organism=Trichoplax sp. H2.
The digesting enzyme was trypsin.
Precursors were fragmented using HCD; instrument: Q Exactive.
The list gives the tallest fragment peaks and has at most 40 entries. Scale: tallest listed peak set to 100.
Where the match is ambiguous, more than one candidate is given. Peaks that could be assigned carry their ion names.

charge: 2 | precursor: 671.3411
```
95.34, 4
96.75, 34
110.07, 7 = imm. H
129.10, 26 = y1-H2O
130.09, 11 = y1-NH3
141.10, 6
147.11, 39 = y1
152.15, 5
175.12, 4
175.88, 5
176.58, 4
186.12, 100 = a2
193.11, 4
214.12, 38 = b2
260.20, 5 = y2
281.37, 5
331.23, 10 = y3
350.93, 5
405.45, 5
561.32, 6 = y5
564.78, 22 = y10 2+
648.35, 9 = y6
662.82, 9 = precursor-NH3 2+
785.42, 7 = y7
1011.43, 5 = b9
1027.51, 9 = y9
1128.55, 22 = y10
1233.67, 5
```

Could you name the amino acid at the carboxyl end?
K, that is, lysine.

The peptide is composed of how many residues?
12 residues.

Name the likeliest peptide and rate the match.
NVTNQHSTEALK
Posterior probability: 0.99
Other candidates: none in contention

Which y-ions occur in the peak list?
y1, y2, y3, y5, y6, y7, y9 and y10.

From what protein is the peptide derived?
Importin N-terminal domain-containing protein (TRIADDRAFT_54185, B3RRC4, Trichoplax adhaerens), residues 129 to 140.